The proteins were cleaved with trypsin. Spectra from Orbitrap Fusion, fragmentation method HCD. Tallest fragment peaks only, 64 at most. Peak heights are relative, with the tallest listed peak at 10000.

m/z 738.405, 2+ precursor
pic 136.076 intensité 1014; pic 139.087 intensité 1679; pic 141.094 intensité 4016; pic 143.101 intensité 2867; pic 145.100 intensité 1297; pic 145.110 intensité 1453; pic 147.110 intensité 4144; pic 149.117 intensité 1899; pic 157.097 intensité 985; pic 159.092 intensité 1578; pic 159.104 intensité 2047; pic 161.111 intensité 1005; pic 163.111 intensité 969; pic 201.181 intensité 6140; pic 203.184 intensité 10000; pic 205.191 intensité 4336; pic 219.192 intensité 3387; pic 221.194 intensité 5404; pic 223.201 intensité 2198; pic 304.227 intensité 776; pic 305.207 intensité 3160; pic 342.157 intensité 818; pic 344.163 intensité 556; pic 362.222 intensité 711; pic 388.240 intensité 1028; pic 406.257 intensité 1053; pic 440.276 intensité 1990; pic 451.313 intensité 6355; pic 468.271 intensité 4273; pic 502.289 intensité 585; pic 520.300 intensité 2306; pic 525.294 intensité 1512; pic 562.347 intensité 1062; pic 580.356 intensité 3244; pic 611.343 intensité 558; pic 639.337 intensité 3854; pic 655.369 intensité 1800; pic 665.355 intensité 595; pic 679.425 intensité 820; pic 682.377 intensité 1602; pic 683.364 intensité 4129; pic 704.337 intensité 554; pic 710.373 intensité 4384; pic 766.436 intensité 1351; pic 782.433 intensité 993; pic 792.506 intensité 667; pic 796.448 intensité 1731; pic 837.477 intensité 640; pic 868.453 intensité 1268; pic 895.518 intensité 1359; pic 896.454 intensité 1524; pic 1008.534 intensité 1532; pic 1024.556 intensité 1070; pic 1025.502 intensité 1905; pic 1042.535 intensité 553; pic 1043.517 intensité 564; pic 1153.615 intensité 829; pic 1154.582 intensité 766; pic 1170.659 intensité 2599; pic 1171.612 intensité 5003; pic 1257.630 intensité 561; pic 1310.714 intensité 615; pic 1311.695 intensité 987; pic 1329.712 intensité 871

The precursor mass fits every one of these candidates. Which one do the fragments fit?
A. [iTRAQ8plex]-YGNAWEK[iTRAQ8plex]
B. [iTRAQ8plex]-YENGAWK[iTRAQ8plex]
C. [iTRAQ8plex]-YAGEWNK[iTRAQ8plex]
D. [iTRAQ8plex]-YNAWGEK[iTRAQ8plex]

Select A ([iTRAQ8plex]-YGNAWEK[iTRAQ8plex]). Match counts for b and y ions: 11 for A, 4 for B, 4 for C and 6 for D.

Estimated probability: 99%
Fragment annotation:
136.08	Y immonium
159.09	W immonium
440.28	a1
451.31	y1
468.27	b1
525.29	b2
562.35	y2-H2O
580.36	y2
611.34	a3
639.34	b3
682.38	a4
710.37	b4
766.44	y3
837.48	y4
868.45	a5
896.45	b5
1008.53	y6
1025.50	b6